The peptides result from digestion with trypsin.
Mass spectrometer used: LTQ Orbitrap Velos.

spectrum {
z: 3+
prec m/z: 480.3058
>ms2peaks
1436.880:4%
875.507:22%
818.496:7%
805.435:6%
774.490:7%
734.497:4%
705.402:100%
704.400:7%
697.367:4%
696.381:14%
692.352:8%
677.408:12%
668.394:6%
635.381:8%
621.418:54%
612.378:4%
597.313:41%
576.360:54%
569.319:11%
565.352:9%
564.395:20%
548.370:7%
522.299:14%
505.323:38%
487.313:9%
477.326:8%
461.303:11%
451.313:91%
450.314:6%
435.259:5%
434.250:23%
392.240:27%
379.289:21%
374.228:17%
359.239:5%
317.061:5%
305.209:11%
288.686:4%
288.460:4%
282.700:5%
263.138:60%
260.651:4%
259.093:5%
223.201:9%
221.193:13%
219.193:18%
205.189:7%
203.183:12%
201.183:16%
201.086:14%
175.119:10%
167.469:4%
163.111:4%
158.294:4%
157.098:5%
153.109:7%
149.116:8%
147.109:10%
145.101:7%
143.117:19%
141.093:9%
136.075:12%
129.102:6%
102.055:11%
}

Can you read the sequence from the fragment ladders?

Neutral precursor mass: 1437.896 Da, from m/z 480.3058 at charge 3+.

y-ion ladder, read starting at the C-terminus, from H2O plus a proton (19.018):
y1 451.313: +432.295 = K(+304.21)
y2 564.395: +113.082 = L/I
y3 621.418: +57.023 = G
y4 734.497: +113.079 = L/I
The last y ion falls 704.41 short of MH+, which corresponds to residues left unassigned

b series, read from the N-terminus, starting from a proton (1.007):
b1 392.240: +391.233 = S with the terminal +304.21
b2 505.323: +113.083 = L/I
b3 576.360: +71.037 = A
b4 705.402: +129.042 = E
b6 875.507: +170.105 = a gap that may be A + V, or G + L/I (this step gives no order)
Interval from the last b ion to the full peptide (MH+ less H2O): 545.39 = a gap that may be K(+304.21) + L/I (this step gives no order)

Sequence matched: [iTRAQ8plex]-SLAELGLK[iTRAQ8plex] (theoretical mass 1437.902 Da). Caveat: nothing in these steps tells L from I.

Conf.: very high, 99%
Interpreted peaks: [(102.055, "imm E"), (201.086, "internal AE"), (282.700, "y2 2+"), (305.209, "intact tag"), (359.239, "y4-NH3 2+"), (392.240, "b1"), (451.313, "y1"), (477.326, "a2"), (487.313, "b2-H2O"), (505.323, "b2"), (548.370, "a3"), (564.395, "y2"), (576.360, "b3"), (621.418, "y3"), (677.408, "a4"), (705.402, "b4"), (734.497, "y4"), (875.507, "b6")]